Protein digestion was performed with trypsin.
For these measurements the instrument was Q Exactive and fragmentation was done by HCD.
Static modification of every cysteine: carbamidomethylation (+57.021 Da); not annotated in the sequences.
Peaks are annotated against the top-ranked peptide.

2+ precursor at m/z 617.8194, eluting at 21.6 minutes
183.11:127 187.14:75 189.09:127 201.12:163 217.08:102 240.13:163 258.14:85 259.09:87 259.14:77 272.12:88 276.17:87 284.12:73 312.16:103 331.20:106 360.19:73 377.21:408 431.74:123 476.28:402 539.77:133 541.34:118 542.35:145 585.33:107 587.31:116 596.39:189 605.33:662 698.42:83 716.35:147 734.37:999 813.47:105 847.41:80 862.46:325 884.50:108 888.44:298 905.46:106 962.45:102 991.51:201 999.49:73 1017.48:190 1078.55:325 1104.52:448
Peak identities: no assignments
Candidate: none found
Measured neutral mass: 1233.624 Da